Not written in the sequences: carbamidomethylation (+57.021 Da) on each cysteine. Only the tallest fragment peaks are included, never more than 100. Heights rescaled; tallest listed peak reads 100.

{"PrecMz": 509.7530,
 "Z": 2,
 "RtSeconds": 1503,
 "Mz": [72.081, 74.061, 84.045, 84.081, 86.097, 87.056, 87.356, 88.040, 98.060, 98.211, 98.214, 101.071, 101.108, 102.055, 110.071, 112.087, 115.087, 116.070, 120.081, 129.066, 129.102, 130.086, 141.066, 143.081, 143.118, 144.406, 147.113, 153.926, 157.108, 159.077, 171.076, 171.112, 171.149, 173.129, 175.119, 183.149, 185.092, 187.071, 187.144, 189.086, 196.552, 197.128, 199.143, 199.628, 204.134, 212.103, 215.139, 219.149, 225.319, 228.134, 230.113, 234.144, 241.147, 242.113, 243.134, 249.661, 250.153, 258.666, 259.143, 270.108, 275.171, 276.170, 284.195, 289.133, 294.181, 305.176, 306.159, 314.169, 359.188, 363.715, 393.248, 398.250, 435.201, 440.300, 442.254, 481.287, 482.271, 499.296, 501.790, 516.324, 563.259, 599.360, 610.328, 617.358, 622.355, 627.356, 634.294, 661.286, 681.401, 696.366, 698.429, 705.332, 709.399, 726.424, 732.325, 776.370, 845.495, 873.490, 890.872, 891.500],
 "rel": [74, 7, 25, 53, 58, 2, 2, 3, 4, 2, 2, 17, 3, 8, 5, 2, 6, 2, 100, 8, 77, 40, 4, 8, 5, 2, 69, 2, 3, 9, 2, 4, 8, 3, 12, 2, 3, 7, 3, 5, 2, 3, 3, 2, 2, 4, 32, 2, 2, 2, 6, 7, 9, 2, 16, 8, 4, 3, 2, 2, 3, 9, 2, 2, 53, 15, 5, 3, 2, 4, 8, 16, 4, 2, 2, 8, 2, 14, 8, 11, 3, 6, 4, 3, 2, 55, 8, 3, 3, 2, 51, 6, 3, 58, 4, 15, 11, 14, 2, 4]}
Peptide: LEAAAQEMR 90%
Error: +0.1 ppm; Share of listed intensity explained: 18%; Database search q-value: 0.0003; Protein: Peroxisomal trans-2-enoyl-CoA reductase (PECR, A0A671YLE6); Location: 51-59; Species: Sparus aurata; Neutral mass: 1017.491 Da
Assigned peaks:
imm. L/I 86.10
a_2 215.14
imm. E-H2O 84.05
imm. Q 101.07
b_2 243.13
y_7 776.37
y_1 175.12
imm. E 102.06
y_5 634.29
y_6 705.33
y_2 306.16
y_3 435.20
b_3 314.17
y_4 563.26
y_1-H2O 157.11
imm. R-NH3 112.09
y_2-NH3 289.13

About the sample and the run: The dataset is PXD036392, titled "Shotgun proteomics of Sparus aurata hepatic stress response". The biological material was derived from Sparus aurata. Proteolysis: trypsin. Data were collected on Q Exactive.